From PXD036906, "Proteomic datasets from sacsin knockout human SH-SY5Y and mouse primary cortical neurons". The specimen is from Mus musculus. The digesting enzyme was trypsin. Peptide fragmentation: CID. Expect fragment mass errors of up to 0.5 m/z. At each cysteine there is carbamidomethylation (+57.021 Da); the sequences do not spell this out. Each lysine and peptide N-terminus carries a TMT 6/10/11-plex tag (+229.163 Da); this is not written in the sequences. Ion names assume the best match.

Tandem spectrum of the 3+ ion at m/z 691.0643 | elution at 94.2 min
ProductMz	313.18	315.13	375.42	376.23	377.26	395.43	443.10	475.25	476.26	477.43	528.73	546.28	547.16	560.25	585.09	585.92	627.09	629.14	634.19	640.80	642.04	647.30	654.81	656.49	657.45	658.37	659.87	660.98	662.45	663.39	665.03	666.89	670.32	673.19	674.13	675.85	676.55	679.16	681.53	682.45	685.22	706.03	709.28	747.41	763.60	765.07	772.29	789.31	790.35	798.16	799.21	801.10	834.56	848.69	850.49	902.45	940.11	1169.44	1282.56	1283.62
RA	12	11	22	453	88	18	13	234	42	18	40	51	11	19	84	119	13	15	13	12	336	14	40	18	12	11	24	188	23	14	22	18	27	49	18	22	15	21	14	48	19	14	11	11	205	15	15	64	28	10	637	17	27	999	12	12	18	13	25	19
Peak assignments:
y1	376.23
y2	475.25
y3	546.28
y5	789.31
b7^2	528.73
b8^2	585.09
b9	1282.56
b9^2	642.04
b11^2	763.60
b12^2	799.21
b13^2	848.69
a4	673.19
y1 13C	377.26
y2 13C	476.26
y3 13C	547.16
y5 13C	790.35
b9 13C	1283.62
Sequence: QEVDVQQLIQDAVK (confidence 99%)
Calculated mass: 2070.1727 Da; Precursor error: -0.8 ppm; Backbone bonds with an ion: 6 of 13; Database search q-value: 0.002; Protein: Gasdermin-E (Gsdme, Q9Z2D3); Observed mass: 2070.171 Da; Residues whose order the peaks leave open: Q1-Q7, Q10-D11